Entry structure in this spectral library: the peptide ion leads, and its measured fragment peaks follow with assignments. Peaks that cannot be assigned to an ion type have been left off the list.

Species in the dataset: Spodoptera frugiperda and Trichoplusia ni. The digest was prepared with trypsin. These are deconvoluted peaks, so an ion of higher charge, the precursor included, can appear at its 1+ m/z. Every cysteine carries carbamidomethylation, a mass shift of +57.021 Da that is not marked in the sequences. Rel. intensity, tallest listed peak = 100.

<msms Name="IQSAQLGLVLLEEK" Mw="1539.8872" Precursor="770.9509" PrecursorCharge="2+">
<mass>129.102 130.086 143.118 147.113 159.077 171.113 198.087 199.180 200.103 213.160 214.154 216.098 225.123 227.176 242.150 243.134 258.145 270.182 276.155 287.135 311.171 329.181 382.210 383.265 387.187 400.218 405.197 518.283 631.366 730.437 843.521 900.539 1013.629 1124.659 1141.688 1299.752</mass>
<I>31 18 10 41 8 8 11 8 18 9 11 19 44 9 100 9 22 15 29 27 23 29 13 20 28 16 18 38 47 25 8 72 32 13 12 50</I>
<annotation>"y1-H2O" "y1-NH3" "internal-LG-CO" "y1" "internal-SA" "internal-LG" "internal-QS-H2O" "internal-LL-CO" "internal-AQ" "internal-LV" "a2" "internal-QS" "b2-NH3" "internal-LL" "b2" "internal-LE" "y2-H2O" "internal-GLV" "y2" "internal-QSA" "b3-H2O" "b3" "b4-H2O" "internal-LGLV" "y3-H2O" "b4" "y3" "y4" "y5" "y6" "y7" "y8" "y9" "y10-NH3" "y10" "y12"</annotation>
</msms>
Conf.: very high

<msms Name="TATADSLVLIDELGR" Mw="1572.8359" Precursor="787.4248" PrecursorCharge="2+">
<mass>145.097 155.081 158.092 173.092 175.119 201.123 203.066 213.160 215.114 229.118 232.140 245.077 256.129 270.109 274.140 288.119 298.139 300.192 316.150 327.166 345.224 375.151 442.188 456.256 471.242 474.267 529.223 547.234 572.268 589.294 642.308 702.377 741.376 815.461 914.530 1027.614 1114.646 1229.673 1300.711 1401.758</mass>
<I>57 6 4 71 15 6 4 4 4 5 13 3 32 6 19 23 6 4 4 14 21 6 9 4 6 52 6 4 4 37 9 47 5 100 98 32 51 47 29 18</I>
<annotation>"a2" "b2-H2O" "y1-NH3" "b2" "y1" "internal-SL" "internal-DS" "internal-LV" "y2-NH3" "internal-ID" "y2" "internal-DE" "b3-H2O" "internal-TAD-H2O" "b3" "internal-TAD" "internal-DSL-H2O" "internal-SLV" "internal-DSL" "b4-H2O" "y3" "internal-TADS" "b5-H2O" "y4-H2O" "internal-LIDE" "y4" "b6-H2O" "b6" "y5-NH3" "y5" "b7-H2O" "y6" "b8-H2O" "y7" "y8" "y9" "y10" "y11" "y12" "y13"</annotation>
</msms>
Conf.: very high

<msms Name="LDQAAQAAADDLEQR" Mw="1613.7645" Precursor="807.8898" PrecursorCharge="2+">
<mass>143.081 158.092 172.108 175.119 200.103 201.122 229.118 244.093 271.140 286.151 303.177 315.130 357.177 371.191 386.167 410.203 411.186 428.214 432.220 481.241 482.226 499.250 545.304 610.286 627.309 660.331 698.345 775.357 846.395 900.412 917.431 988.468 1098.518 1099.504 1116.526 1170.546 1187.564 1258.601 1368.646</mass>
<I>6 5 9 30 30 10 23 27 26 8 47 32 46 6 20 5 6 24 10 6 5 15 53 4 4 52 4 24 50 4 86 100 9 38 51 5 64 33 6</I>
<annotation>"internal-AA" "y1-NH3" "internal-QA-CO" "y1" "internal-QA" "a2" "b2" "internal-DQ" "internal-QAA" "y2-NH3" "y2" "internal-DQA" "b3" "internal-LEQ" "internal-DQAA" "b4-H2O" "b4-NH3" "b4" "y3" "b5-H2O" "b5-NH3" "b5" "y4" "b6-NH3" "b6" "y5" "b7" "y6" "y7" "y8-NH3" "y8" "y9" "y10-H2O" "y10-NH3" "y10" "y11-NH3" "y11" "y12" "y13-H2O"</annotation>
</msms>
Conf.: very high

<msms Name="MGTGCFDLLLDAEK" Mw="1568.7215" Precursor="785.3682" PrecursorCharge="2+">
<mass>120.081 129.102 130.087 133.043 147.113 189.070 258.145 276.155 290.116 329.125 342.202 347.193 376.187 423.133 462.221 575.304 688.389 801.474 916.500 1063.569 1280.619</mass>
<I>67 49 39 56 80 88 44 36 40 29 53 92 33 28 100 92 72 52 73 80 32</I>
<annotation>"Imm-F" "y1-H2O" "y1-NH3" "Imm-C(cam)" "y1" "b2" "y2-H2O" "y2" "b3" "b4-H2O" "internal-DLL" "y3" "internal-FDL" "internal-CFD" "y4" "y5" "y6" "y7" "y8" "y9" "y11"</annotation>
</msms>
Conf.: very high

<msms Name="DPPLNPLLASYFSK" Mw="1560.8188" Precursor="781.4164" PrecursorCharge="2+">
<mass>120.081 129.102 130.086 136.076 147.113 183.149 185.092 211.144 212.102 213.087 216.134 234.145 292.129 308.197 310.139 324.227 325.187 381.213 422.240 423.227 438.273 520.238 537.266 631.304 645.362 702.343 815.430 928.513 1025.565 1139.607 1252.696 1349.746 1446.799</mass>
<I>44 21 11 19 19 43 100 40 6 57 7 25 35 17 68 13 51 21 17 25 7 7 22 26 5 35 25 7 100 29 5 33 17</I>
<annotation>"Imm-F" "y1-H2O" "y1-NH3" "Imm-Y" "y1" "internal-PL-CO" "a2" "internal-PL" "internal-NP" "b2" "y2-H2O" "y2" "b3-H2O" "internal-PPL" "b3" "internal-PLL" "internal-PLN" "y3" "internal-PPLN" "b4" "internal-LNPL" "b5-NH3" "b5" "y5" "internal-PLLASY" "y6" "y7" "y8" "y9" "y10" "y11" "y12" "y13"</annotation>
</msms>
Conf.: very high